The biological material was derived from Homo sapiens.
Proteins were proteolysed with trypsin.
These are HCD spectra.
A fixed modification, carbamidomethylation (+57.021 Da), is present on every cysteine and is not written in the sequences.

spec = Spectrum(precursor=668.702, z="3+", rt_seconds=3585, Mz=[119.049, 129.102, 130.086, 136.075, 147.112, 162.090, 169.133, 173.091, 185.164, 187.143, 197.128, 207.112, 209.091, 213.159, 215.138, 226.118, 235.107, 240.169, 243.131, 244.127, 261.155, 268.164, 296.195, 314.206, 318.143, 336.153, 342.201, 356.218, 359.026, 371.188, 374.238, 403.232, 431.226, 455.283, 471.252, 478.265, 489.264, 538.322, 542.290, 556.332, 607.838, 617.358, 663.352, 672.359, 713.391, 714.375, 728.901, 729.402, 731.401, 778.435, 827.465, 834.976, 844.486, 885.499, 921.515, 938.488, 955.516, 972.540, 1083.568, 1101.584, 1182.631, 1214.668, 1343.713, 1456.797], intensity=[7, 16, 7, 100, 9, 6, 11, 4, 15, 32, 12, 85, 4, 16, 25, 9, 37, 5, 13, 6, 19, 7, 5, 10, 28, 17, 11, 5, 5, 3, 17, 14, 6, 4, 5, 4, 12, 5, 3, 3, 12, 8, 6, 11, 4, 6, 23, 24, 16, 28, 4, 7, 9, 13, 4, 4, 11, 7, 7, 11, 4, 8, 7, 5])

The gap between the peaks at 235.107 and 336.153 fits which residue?
The spacing of 101.046 matches threonine (T), whose residue mass is 101.048.

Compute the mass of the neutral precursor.
From (m/z − 1.00728) × 3 we get 2003.084 Da.

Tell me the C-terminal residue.
Lysine, symbol K.

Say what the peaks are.
m/z 147.112: y1 +K
m/z 261.155: y2 +N
m/z 374.238: y3 +L
m/z 489.264: y4 +D
m/z 617.358: y5 +K
m/z 731.401: y6 +N
m/z 844.486: y7 +L
m/z 972.540: y8 +Q
m/z 1101.584: y9 +E
m/z 1214.668: y10 +L
m/z 607.838: y10++
m/z 1343.713: y11 +E
m/z 672.359: y11++
m/z 1456.797: y12 +L
m/z 728.901: y12++
m/z 778.435: y13++ +V
m/z 834.976: y14++ +I
m/z 885.499: y15++ +T
m/z 235.107: b2 +YA
m/z 336.153: b3 +T
m/z 129.102: y1-H2O
m/z 130.086: y1-NH3
m/z 244.127: y2-NH3
m/z 471.252: y4-H2O
m/z 713.391: y6-H2O
m/z 714.375: y6-NH3
m/z 827.465: y7-NH3
m/z 955.516: y8-NH3
m/z 478.265: y8-NH3++
m/z 1083.568: y9-H2O
m/z 542.290: y9-H2O++
m/z 663.352: y11-H2O++
m/z 318.143: b3-H2O
m/z 431.226: b4-H2O
m/z 207.112: a2
m/z 173.091: internal AT
m/z 185.164: internal IV-CO
m/z 187.143: internal TI-CO
m/z 197.128: internal TI-H2O
m/z 213.159: internal IV
m/z 215.138: internal TI
m/z 243.131: internal LE
m/z 296.195: internal TIV-H2O
m/z 314.206: internal TIV
m/z 342.201: internal VLE
m/z 356.218: internal LEL
m/z 371.188: internal LEQ
m/z 455.283: internal IVLE
m/z 136.075: Imm-Y
m/z 729.402: y12++ M+1

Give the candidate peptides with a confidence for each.
YATIVLELEQLNKDLNK, almost certain

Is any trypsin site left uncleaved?
After K13; 1 in total.